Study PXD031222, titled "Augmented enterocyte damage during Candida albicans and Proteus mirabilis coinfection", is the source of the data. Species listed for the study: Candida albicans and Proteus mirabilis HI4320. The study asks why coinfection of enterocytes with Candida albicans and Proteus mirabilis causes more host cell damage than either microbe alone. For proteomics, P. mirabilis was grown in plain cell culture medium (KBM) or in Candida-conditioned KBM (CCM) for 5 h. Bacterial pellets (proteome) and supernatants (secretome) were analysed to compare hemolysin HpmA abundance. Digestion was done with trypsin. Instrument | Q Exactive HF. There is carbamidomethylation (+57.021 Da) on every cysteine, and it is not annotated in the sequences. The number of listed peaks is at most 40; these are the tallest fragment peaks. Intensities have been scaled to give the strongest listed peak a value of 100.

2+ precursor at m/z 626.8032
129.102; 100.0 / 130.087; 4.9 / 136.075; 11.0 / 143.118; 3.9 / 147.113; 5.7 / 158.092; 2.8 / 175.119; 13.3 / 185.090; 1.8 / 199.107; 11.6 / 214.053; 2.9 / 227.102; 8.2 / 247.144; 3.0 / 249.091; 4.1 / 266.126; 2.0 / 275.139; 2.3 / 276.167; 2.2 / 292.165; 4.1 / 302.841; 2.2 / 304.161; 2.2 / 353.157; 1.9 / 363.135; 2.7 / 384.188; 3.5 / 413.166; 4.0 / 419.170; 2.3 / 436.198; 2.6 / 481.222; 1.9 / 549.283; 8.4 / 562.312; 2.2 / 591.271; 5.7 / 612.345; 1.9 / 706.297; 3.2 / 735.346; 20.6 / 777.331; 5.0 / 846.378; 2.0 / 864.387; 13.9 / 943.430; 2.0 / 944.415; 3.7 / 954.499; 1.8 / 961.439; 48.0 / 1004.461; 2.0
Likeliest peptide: YKPEGELCTR, probability 99%
Precursor error: +0.1 ppm; Share of listed intensity explained: 50%; Backbone bonds with an ion: 7 of 9; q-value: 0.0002; Protein: Pseudouridine synthase (rluB, B4EW31); Protein positions: 79-88; Measured neutral mass: 1251.592 Da; Termini: one end was not made by the enzyme
Annotated peaks: 136.075 Y immonium; 158.092 y1-NH3+; 175.119 y1+; 199.107 PE-CO internal; 227.102 PE internal; 275.139 b2-NH3+; 276.167 y2+; 292.165 b2+; 413.166 PEGE internal; 419.170 y3-NH3+; 436.198 y3+; 481.222 y8++; 549.283 y4+; 735.346 y6+; 846.378 y7-H2O+; 864.387 y7+; 943.430 y8-H2O+; 944.415 y8-NH3+; 961.439 y8+